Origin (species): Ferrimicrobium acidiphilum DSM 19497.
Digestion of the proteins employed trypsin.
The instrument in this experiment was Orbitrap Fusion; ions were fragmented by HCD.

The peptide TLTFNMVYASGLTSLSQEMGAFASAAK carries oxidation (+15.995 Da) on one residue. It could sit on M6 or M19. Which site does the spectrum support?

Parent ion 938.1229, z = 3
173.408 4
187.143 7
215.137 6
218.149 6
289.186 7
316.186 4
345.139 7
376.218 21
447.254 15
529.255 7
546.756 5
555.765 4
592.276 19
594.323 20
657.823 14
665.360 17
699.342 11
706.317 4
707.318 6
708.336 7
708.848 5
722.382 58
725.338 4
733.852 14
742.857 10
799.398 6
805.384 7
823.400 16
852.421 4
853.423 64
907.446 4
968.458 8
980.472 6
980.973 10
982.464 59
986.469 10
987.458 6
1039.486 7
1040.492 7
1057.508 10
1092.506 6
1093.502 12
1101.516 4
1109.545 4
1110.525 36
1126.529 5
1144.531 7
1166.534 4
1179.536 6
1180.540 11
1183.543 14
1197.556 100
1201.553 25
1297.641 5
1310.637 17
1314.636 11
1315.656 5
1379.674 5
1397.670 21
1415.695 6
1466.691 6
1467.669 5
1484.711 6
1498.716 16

The site turns out to be M6: TLTFNM(ox)VYASGLTSLSQEMGAFASAAK. Supporting ion data: y9 at 853.423, y10 at 982.464 and y12 at 1197.556. Fit: M6, not M19.

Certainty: almost certain
Ion assignments: y12 (1197.556), y9 (853.423), y10 (982.464), y8 (722.382), y11 (1110.525), b11 (1201.553), y4 (376.218), y14 (1397.670), y6 (594.323), y13 (1310.637), y7 (665.360), y15 (1498.716), b7 (823.400), y5 (447.254), b11-H2O (1183.543), y11-NH3 (1093.502), y14++ (699.342), b12 (1314.636), b9 (1057.508), b8 (986.469), b8-H2O (968.458), y3 (289.186), b7-H2O (805.384), b9-H2O iso1 (1040.492), b10 (1144.531), b9-H2O (1039.486), a2 (187.143), int. SQE (345.139), b2 (215.137), y2 (218.149), y12-H2O (1179.536), b13 (1415.695), b14-H2O (1484.711), y11-H2O (1092.506), y11-H2O++ (546.756), b10-H2O (1126.529), b3 (316.186), y11++ (555.765), b6-H2O (706.317)